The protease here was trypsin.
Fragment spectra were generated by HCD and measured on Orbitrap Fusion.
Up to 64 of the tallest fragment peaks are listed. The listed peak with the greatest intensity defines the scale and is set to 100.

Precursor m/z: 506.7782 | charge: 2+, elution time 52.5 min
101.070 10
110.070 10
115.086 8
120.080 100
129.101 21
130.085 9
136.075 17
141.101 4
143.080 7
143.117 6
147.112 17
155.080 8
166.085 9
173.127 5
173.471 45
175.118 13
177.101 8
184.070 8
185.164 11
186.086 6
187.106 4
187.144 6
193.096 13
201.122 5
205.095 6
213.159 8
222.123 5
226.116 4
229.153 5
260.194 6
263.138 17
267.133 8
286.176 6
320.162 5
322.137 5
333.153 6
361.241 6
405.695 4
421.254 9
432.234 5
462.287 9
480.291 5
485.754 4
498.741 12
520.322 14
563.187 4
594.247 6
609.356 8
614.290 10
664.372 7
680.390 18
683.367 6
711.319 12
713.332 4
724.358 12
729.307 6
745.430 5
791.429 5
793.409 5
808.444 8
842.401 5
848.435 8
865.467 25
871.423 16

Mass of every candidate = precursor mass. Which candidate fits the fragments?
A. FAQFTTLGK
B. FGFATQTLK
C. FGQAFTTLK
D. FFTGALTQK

Option: C; peptide: FGQAFTTLK. The counts of b and y ions that match are 2 for A, 6 for B, 10 for C and 2 for D.

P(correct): 99%
Peak labels: 147.11 [y1], 260.19 [y2], 361.24 [y3], 462.29 [y4], 609.36 [y5], 680.39 [y6], 808.44 [y7], 865.47 [y8], 205.10 [b2], 333.15 [b3], 129.10 [y1-H2O], 130.09 [y1-NH3], 791.43 [y7-NH3], 177.10 [a2], 101.07 [immonium Q], 120.08 [immonium F]